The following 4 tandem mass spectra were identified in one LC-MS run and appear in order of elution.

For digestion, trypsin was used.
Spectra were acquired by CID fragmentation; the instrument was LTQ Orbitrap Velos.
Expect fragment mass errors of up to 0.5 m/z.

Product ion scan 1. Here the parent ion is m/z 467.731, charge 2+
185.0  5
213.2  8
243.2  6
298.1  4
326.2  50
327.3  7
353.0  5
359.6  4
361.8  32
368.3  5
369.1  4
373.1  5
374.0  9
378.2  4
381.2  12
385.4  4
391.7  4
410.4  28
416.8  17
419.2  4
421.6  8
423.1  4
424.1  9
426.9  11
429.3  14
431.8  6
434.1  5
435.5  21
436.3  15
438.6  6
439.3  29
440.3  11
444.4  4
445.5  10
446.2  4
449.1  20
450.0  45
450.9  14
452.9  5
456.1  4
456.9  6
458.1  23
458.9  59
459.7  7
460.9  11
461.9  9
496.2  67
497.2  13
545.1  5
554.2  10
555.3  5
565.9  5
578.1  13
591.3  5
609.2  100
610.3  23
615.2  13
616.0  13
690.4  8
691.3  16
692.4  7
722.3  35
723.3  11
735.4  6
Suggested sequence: DPIIDSM[+15.9949]K
Confidence: 99%
Annotation: 381.2 is y3 +SM[+15.9949]K, 496.2 is y4 +D, 609.2 is y5 +I, 722.3 is y6 +I, 361.8 is y6(2+), 410.4 is y7(2+) +P, 213.2 is b2 +DP, 326.2 is b3 +I, 439.3 is b4 +I, 554.2 is b5 +D, 591.3 is y5-18, 185.0 is a2, 298.1 is a3, 458.9 is precursor-18(2+), 440.3 is b4 13C, 497.2 is y4 13C, 555.3 is b5 13C, 610.3 is y5 13C, 723.3 is y6 13C

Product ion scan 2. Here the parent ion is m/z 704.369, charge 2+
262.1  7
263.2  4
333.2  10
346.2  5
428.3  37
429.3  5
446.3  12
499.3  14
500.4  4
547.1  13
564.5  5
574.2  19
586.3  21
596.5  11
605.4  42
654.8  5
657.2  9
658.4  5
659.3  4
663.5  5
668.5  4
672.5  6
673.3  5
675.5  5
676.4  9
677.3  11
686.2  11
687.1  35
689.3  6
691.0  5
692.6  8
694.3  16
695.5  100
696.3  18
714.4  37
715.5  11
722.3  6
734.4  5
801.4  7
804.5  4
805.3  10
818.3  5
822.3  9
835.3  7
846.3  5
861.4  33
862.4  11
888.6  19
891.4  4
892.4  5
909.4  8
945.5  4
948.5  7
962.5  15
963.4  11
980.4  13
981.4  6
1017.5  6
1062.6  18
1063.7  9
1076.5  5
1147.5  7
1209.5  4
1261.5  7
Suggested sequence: VVM[+15.9949]NSFGASAPLAK
Confidence: 99%
Annotation: 428.3 is y4, 499.3 is y5 +A, 586.3 is y6 +S, 714.4 is y8 +GA, 861.4 is y9 +F, 948.5 is y10 +S, 1062.6 is y11 +N, 1209.5 is y12 +M[+15.9949], 605.4 is y12(2+), 654.8 is y13(2+) +V, 346.2 is b3 +VVM[+15.9949], 547.1 is b5 +NS, 694.3 is b6 +F, 822.3 is b8 +GA, 909.4 is b9 +S, 980.4 is b10 +A, 1261.5 is b13 +PLA, 596.5 is y12-18(2+), 676.4 is b6-18, 677.3 is b6-17, 734.4 is b7-17, 804.5 is b8-18, 805.3 is b8-17, 891.4 is b9-18, 892.4 is b9-17, 962.5 is b10-18, 695.5 is precursor-18(2+), 429.3 is y4 13C, 500.4 is y5 13C, 715.5 is y8 13C, 862.4 is y9 13C, 981.4 is b10 13C, 1063.7 is y11 13C

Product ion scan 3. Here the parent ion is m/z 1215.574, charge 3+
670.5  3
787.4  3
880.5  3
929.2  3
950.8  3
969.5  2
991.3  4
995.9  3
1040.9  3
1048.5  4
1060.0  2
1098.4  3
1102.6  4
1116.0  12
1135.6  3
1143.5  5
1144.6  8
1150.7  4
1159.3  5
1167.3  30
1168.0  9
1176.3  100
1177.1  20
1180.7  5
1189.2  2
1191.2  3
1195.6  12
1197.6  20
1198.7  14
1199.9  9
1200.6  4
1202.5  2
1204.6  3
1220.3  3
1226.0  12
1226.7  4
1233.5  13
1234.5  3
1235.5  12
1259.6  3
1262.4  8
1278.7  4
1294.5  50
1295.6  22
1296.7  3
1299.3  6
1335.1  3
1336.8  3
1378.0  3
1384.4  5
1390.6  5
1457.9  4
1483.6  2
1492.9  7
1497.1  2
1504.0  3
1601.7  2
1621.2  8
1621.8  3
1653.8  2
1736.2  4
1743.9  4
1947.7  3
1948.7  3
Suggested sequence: NEFSALGEEAFVPQTDTNAGALFILEEM[+15.9949]QATER
Confidence: 90%
Annotation: 880.5 is y7, 1235.5 is y10 +ILE, 1176.3 is y21(2+), 1226.0 is y22(2+) +V, 1299.3 is y23(2+) +F, 1048.5 is b10, 1195.6 is b11 +F, 1294.5 is b12 +V, 1262.4 is b24(2+), 1167.3 is y21-18(2+), 1295.6 is b12 13C

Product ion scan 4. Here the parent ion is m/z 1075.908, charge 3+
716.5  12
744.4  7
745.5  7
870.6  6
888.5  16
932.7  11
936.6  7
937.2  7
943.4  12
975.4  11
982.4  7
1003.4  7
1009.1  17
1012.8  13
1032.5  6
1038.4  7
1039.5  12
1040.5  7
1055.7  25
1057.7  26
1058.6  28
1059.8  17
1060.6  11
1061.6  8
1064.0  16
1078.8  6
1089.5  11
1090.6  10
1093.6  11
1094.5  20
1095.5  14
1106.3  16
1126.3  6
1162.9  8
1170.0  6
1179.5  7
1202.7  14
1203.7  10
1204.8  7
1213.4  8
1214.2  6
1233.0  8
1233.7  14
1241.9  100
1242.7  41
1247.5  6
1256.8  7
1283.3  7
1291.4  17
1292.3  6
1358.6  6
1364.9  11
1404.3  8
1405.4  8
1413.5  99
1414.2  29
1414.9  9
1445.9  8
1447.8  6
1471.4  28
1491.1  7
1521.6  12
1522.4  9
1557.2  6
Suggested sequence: IATDPFVGTLTFVRVYSGVLNSGDGVINSVK
Confidence: 99%
Annotation: 716.5 is y7, 888.5 is y9 +GD, 975.4 is y10 +S, 1089.5 is y11 +N, 1202.7 is y12 +L, 1358.6 is y14 +GV, 1445.9 is y15 +S, 932.7 is y18(2+) +RVY, 1055.7 is y20(2+) +FV, 1106.3 is y21(2+) +T, 1162.9 is y22(2+) +L, 1213.4 is y23(2+) +T, 1241.9 is y24(2+) +G, 1291.4 is y25(2+) +V, 1364.9 is y26(2+) +F, 1413.5 is y27(2+) +P, 1521.6 is y29(2+) +TD, 1557.2 is y30(2+) +A, 744.4 is b7, 1012.8 is b19(2+), 1126.3 is b21(2+) +LN, 870.6 is y9-18, 1203.7 is y12 13C